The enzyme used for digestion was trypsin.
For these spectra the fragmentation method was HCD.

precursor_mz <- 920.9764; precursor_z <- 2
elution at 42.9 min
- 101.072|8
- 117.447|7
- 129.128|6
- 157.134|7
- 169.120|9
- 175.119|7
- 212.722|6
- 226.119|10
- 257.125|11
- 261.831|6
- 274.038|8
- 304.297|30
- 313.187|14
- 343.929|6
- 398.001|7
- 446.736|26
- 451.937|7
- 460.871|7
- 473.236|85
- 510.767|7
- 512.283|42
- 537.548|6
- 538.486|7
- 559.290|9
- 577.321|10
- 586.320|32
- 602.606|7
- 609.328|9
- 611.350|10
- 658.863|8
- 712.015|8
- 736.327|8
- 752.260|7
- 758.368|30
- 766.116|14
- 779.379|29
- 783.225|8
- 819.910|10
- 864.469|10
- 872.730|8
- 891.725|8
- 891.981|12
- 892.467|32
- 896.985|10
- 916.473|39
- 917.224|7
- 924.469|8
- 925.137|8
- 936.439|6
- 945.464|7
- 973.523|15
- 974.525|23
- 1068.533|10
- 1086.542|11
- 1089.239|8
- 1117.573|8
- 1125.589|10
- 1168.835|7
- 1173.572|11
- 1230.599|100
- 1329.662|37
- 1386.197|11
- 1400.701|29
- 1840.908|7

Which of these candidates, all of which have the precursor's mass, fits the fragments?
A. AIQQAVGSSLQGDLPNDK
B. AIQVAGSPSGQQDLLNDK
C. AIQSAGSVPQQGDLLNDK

Pick A, AIQQAVGSSLQGDLPNDK. In terms of matched b and y ions, the counts are 11 for A, 1 for B and 1 for C.

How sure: firm, 99%
Identified fragments:
immonium Q 101.072
a2 157.134
internal QQ 257.125
b3 313.187
y4 473.236
b5 512.283
y5 586.320
b6 611.350
y7 758.368
y16-H2O 2+ 819.910
y10-H2O 1068.533
y10 1086.542
y11 1173.572
y12 1230.599
y13 1329.662
y14 1400.701